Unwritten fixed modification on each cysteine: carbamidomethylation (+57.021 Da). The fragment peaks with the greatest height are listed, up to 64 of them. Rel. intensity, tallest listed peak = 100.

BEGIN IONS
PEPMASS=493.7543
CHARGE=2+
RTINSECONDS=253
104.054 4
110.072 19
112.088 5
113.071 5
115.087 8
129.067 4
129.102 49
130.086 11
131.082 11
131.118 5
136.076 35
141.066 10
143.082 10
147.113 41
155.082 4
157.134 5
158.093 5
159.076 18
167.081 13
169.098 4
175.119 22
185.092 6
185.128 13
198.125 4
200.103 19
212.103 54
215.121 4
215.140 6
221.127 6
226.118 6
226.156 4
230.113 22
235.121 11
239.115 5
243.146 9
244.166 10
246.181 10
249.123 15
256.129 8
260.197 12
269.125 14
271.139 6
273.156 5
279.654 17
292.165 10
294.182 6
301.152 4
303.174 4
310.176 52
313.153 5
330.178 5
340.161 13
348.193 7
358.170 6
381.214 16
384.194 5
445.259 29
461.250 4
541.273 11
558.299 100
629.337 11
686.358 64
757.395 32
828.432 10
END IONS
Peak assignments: 175.12 [y1], 303.17 [y2], 461.25 [y4], 558.30 [y5], 279.65 [y5^2], 629.34 [y6], 686.36 [y7], 757.40 [y8], 828.43 [y9], 159.08 [b2], 230.11 [b3], 301.15 [b4], 358.17 [b5], 158.09 [y1-17], 541.27 [y5-17], 271.14 [y5-17^2], 141.07 [b2-18], 212.10 [b3-18], 340.16 [b5-18], 131.08 [a2], 273.16 [a4], 330.18 [a5], 115.09 [internal AA-28], 129.07 [internal AG], 143.08 [internal AA], 169.10 [internal AP], 200.10 [internal AAG], 226.12 [internal GAP], 256.13 [internal PAS], 112.09 [imm R-17]
Peptide call: ASAAGAPASQR - very strong, 99%
Chemical formula: C39H67N15O15; Monoisotopic mass: 985.4941 Da; Mass error: -0.1 ppm; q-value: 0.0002; Protein match: Uncharacterized protein (CHLRE_01g034500v5, A0A2K3E742); Neutral mass: 985.494 Da

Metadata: Organism of origin: Chlamydomonas reinhardtii. Sample conditions: strain: 21gr (CC-1690, mt+); genotype: wild type; material: cilia. The digesting enzyme was trypsin. Fragmentation by HCD; spectra measured on Q Exactive HF.